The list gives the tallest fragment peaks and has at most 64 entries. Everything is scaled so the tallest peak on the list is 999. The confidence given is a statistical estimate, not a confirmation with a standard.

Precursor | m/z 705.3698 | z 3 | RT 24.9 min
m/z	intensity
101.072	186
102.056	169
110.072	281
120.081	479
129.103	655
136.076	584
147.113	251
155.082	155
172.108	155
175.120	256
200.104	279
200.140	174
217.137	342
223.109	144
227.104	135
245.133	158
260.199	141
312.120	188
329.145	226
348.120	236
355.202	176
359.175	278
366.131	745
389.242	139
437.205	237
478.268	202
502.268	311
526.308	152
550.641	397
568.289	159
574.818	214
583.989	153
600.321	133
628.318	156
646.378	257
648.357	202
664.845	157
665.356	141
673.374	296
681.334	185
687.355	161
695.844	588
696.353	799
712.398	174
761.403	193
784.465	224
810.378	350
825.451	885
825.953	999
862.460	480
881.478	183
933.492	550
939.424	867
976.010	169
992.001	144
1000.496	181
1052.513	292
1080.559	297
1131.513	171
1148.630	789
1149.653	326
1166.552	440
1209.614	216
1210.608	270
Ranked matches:
* YSDVPEKFPGIAHFHTIR	99%
Modified residues: none
Chemical formula: C99H144N26O26
Intensity explained: 37%
Cleavages seen: 10 of 17
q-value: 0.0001
Observed mass: 2113.088 Da
Order not fixed by the main ion series: S2-D3, P5-E6, P9-I11, A12-H13, H15-I17
What each peak is:
y1 175.120
y4 526.308
y5 673.374
y7 881.478
y10 1148.630
y10++ 574.818
y11++ 648.357
y12++ 712.398
y14++ 825.451
y17++ 976.010
b3 366.131
b3-H2O 348.120
a2 223.109
internal-PEKF 502.268
E immonium 102.056
H immonium 110.072
F immonium 120.081
Y immonium 136.076
y14++ isotope 825.953
Probably mixed in: QAEFATDSGIEIK [z=2] - y1 147.113, b2 200.104, y2 260.199, b3 329.145, y6 646.378, y7 761.403, y9 933.492, y10 1080.559

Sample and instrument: The sample is from Desulfofundulus sp. TPOSR. Digestion: trypsin. MS/MS on Orbitrap Exploris 480, fragmentation by HCD.